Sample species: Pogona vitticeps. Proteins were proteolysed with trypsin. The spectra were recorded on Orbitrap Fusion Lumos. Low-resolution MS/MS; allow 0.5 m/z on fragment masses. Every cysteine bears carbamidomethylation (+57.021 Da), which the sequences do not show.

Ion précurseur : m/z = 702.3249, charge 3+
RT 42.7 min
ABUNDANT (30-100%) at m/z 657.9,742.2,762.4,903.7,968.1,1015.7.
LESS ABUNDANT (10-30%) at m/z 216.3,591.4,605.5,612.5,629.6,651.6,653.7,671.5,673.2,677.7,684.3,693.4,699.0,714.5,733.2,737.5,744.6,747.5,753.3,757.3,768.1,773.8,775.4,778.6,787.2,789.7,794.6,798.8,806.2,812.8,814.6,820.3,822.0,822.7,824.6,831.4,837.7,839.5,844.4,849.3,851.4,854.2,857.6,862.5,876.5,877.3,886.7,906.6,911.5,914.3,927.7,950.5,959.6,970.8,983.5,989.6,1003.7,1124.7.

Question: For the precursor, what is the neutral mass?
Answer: Multiplying (m/z − 1.00728) by 3 gives a neutral mass of 2103.953 Da.

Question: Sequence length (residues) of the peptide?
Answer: 17 residues.

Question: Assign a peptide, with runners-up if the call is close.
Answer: VAEYCETNYIQSTDKQR
Estimated confidence: 0.99
Alternative assignments: none close

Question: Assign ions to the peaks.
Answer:
y3^2 216.3
y12^2 742.2
y13^2 822.0
y7-H2O 844.4
y7 862.5
y14^2 903.7
y15^2 968.1
y16^2 1003.7

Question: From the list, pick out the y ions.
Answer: y3, y7, y12, y13, y14, y15 and y16.